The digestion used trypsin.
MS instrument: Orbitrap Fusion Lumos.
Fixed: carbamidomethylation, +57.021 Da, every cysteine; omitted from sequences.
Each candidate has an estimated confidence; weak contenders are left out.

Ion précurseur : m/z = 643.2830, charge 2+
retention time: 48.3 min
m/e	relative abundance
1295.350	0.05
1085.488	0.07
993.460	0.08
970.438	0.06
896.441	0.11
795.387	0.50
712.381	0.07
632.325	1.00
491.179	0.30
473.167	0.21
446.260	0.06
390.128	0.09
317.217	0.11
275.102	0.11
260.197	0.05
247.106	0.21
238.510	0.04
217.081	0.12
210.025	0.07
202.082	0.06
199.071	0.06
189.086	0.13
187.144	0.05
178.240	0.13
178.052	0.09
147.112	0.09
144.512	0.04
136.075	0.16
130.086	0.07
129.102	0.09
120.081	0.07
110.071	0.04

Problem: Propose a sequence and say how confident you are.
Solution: [-17.0265]-QYDTYGEEGLK (firm, 99%)

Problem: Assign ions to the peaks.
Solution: y6 at 632.325, y7 at 795.387, b4 at 491.179, b4-18 at 473.167, a2 at 247.106, immonium Y at 136.075, internal DT-28 at 189.086, internal DT at 217.081, y3 at 317.217, y8 at 896.441, b2 at 275.102, b3 at 390.128, y1-18 at 129.102, y1 at 147.112, y9-18 at 993.460, y1-17 at 130.086, y4 at 446.260, internal DT-18 at 199.071, y2 at 260.197